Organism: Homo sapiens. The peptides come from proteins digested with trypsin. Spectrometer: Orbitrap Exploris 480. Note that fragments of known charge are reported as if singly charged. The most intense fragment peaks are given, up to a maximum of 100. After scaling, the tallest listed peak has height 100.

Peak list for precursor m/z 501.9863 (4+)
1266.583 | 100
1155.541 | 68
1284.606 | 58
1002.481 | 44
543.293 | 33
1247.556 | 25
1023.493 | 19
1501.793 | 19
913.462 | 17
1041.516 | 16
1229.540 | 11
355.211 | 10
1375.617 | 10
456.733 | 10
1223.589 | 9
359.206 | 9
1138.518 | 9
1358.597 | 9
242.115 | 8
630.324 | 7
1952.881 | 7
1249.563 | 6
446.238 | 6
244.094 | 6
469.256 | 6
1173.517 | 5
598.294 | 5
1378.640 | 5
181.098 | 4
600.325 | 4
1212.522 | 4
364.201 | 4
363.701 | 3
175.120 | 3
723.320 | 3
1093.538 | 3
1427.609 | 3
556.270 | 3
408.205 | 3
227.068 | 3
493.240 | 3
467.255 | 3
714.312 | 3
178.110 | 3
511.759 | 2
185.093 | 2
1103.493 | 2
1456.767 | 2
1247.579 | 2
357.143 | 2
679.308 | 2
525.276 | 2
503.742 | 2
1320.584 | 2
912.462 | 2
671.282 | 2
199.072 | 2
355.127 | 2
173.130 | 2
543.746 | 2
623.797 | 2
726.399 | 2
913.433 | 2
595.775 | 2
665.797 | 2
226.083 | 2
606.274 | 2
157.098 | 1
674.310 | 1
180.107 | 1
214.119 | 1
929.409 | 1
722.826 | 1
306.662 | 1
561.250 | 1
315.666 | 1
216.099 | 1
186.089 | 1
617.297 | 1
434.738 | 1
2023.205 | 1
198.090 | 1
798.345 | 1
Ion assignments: 175.120 [y1], 359.206 [y3], 180.107 [y3(2+)], 446.238 [y4], 543.293 [y5], 630.324 [y6], 315.666 [y6(2+)], 408.205 [y8(2+)], 216.099 [b2], 595.775 [b12(2+)], 1247.556 [b13], 1375.617 [b14], 525.276 [y5-18], 306.662 [y6-18(2+)], 198.090 [b2-18], 199.072 [b2-17], 543.746 [b11-17(2+)], 1173.517 [b12-17], 1229.540 [b13-18], 1358.597 [b14-17], 679.308 [b14-18(2+)], 722.826 [b15-18(2+)], 723.320 [b15-17(2+)]
Ranked matches:
- QSLGH[+57.0215]GQHGSGSGQSPSPSR (prob. 15%)
- QSLGHGQH[+57.0215]GSGSGQSPSPSR (prob. 15%)
Neutral mass: 2003.916 Da